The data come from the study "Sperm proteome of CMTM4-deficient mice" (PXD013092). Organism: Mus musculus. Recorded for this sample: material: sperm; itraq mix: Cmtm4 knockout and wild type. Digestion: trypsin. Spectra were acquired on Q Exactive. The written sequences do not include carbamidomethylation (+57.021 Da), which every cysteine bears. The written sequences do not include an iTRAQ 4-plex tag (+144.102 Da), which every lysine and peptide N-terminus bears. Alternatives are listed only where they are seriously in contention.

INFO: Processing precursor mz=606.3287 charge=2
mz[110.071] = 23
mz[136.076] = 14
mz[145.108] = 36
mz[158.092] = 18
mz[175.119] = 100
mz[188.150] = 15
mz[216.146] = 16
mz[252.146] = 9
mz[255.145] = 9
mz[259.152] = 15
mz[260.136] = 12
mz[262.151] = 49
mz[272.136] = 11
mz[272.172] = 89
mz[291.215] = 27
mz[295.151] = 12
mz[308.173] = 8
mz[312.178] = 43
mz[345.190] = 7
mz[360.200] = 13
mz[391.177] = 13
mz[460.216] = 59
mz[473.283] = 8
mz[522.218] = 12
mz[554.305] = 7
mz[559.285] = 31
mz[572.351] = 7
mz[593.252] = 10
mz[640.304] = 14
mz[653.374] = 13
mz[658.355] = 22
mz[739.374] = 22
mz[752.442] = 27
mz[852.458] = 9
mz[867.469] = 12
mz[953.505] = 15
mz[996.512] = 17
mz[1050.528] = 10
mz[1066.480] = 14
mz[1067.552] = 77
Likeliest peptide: AEDVVLEHR (confident)
Molecular formula: C49[13C]3H86N15[15N]O17; Theoretical neutral mass: 1210.6428 Da; Precursor error: +0.1 ppm; Cleavages seen: 7 of 8; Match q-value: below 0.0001; Protein's organism: Mus musculus; Neutral mass: 1210.643 Da; Order not fixed by the main ion series: L6-E7
What each peak is:
mz[110.071] = 23 <H immonium>
mz[136.076] = 14 <none>
mz[145.108] = 36 <tag ion>
mz[158.092] = 18 <y1-NH3>
mz[175.119] = 100 <y1>
mz[188.150] = 15 <a1>
mz[216.146] = 16 <b1>
mz[252.146] = 9 <none>
mz[255.145] = 9 <none>
mz[259.152] = 15 <none>
mz[260.136] = 12 <none>
mz[262.151] = 49 <none>
mz[272.136] = 11 <none>
mz[272.172] = 89 <none>
mz[291.215] = 27 <none>
mz[295.151] = 12 <y2-NH3>
mz[308.173] = 8 <none>
mz[312.178] = 43 <y2>
mz[345.190] = 7 <b2>
mz[360.200] = 13 <none>
mz[391.177] = 13 <none>
mz[460.216] = 59 <b3>
mz[473.283] = 8 <none>
mz[522.218] = 12 <none>
mz[554.305] = 7 <y4>
mz[559.285] = 31 <b4>
mz[572.351] = 7 <none>
mz[593.252] = 10 <none>
mz[640.304] = 14 <none>
mz[653.374] = 13 <y5>
mz[658.355] = 22 <b5>
mz[739.374] = 22 <none>
mz[752.442] = 27 <y6>
mz[852.458] = 9 <none>
mz[867.469] = 12 <y7>
mz[953.505] = 15 <none>
mz[996.512] = 17 <y8>
mz[1050.528] = 10 <none>
mz[1066.480] = 14 <none>
mz[1067.552] = 77 <none>